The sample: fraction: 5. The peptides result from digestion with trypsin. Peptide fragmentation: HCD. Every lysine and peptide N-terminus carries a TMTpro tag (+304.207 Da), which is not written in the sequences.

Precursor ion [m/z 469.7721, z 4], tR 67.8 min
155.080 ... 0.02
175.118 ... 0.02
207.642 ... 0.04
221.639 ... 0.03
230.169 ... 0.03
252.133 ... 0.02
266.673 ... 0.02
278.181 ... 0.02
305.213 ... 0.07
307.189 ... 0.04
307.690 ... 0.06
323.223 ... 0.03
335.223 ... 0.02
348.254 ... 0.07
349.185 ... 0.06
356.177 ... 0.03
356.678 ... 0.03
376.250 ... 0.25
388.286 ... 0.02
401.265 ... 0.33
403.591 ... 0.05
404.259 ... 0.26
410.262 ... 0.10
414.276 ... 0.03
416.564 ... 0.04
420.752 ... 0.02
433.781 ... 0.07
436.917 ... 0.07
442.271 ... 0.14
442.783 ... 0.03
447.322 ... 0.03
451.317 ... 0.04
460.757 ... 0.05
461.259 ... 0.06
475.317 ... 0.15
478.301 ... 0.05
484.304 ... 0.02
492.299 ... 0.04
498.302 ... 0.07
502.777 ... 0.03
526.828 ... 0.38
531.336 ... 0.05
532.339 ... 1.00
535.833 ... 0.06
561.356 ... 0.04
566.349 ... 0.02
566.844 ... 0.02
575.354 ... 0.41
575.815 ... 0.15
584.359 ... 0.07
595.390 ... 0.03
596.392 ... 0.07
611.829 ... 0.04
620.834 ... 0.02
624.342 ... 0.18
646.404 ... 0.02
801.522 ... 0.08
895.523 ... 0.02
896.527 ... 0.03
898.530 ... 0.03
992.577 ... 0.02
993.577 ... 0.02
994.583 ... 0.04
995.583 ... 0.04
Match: AVGPPPAT[Phospho]PPRK (prob. 0.99)
Modifications: phosphorylation on T8
Formula: C70[13C]14H141N18[15N]4O23P
Precursor error: -1.9 ppm
Intensity explained: 62%
Bond coverage: 7 of 11
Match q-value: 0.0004
Labelled peaks:
internal-GP: 155.080
internal-GPP: 252.133
intact tag: 305.213
a1: 348.254
internal-GPPP: 349.185
b1: 376.250
y4(2+): 401.265
y8(3+): 416.564
y5-H3PO4(2+): 442.783
a2: 447.322
y1: 451.317
b2: 475.317
y6-H3PO4(2+): 478.301
y7-H3PO4(2+): 526.828
b3: 532.339
y8-H3PO4(2+): 575.354
y7(2+): 575.815
y8(2+): 624.342
y4: 801.522